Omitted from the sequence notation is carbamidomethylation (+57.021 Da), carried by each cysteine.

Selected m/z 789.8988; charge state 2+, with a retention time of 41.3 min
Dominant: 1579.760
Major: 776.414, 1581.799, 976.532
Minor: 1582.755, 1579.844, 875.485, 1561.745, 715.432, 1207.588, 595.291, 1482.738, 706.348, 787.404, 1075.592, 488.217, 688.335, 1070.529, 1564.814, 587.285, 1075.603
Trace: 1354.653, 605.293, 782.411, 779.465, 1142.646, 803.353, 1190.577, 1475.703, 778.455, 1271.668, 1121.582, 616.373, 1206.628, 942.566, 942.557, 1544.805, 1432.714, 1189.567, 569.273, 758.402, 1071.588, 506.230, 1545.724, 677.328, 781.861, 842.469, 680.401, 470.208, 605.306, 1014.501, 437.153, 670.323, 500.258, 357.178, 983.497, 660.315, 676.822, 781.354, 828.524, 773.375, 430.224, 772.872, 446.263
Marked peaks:
y4: 446.26
y6: 616.37
y7: 715.43
y8: 828.52
y9: 942.56
y10: 1071.59
y11: 1142.65
y12: 1271.67
b3: 437.15
Possible peptides:
  FCEAENIVAVEVAK (fairly confident)
Chemical formula: C69H111N17O23S; Mass error: +4.5 ppm; Cleavages seen: 8 of 13; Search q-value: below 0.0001; Order not fixed by the main ion series: F1-C2, A9-V10, E11-K14

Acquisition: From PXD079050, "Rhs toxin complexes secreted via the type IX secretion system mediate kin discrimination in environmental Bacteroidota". The material is from Chryseobacterium nematophagum. Sample conditions: material: culture supernatant (secreted proteins); time: overnight culture; extract: TCA precipitation. The digesting enzyme was trypsin. The instrument was timsTOF HT.